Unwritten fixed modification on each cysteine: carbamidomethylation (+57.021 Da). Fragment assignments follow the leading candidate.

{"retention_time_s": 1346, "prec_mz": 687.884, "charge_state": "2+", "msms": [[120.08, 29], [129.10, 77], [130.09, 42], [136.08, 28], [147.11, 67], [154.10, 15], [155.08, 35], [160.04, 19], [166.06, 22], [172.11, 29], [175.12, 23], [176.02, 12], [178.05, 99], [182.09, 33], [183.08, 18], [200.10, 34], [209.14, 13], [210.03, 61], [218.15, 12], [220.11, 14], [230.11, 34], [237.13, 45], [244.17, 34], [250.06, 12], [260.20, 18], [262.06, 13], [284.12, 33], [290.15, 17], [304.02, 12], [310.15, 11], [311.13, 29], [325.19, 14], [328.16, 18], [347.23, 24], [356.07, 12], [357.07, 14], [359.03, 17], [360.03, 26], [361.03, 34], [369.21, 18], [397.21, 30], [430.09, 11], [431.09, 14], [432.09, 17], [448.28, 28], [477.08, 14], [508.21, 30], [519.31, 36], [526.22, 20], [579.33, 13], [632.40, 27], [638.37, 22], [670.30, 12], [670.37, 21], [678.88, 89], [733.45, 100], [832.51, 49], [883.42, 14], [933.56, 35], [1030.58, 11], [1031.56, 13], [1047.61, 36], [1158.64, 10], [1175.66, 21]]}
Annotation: 147.11 y1 +K, 260.20 y2 +I, 347.23 y3 +S, 448.28 y4 +T, 519.31 y5 +A, 632.40 y6 +L, 733.45 y7 +T, 832.51 y8 +V, 933.56 y9 +T, 1047.61 y10 +N, 1175.66 y11 +Q, 200.10 b2 +QA, 328.16 b3 +Q, 129.10 y1-H2O, 130.09 y1-NH3, 1030.58 y10-NH3, 1158.64 y11-NH3, 579.33 y11-H2O++, 182.09 b2-H2O, 183.08 b2-NH3, 310.15 b3-H2O, 311.13 b3-NH3, 526.22 b5-NH3, 172.11 a2, 678.88 p-H2O++
What it could be:
1. QAQNTVTLATSIK 0.99
PTMs: none
Formula: C58H103N17O21
Theoretical neutral mass: 1373.7514 Da
Intensity explained: 49%
Backbone bonds with an ion: 11 of 12
Protein: Citramalyl-CoA lyase, mitochondrial (CLYBL, Q8N0X4)
Location: 326-338
Taxon: Homo sapiens
Precursor neutral mass: 1373.753 Da
Residues the ladder does not order: Q1-A2

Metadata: The analysed material came from Homo sapiens. Conditions of this sample: material: oocyte (single cell); time: metaphase II; treatment: in vivo maturation. Proteins were proteolysed with trypsin. Spectra were recorded on Q Exactive HF using HCD fragmentation.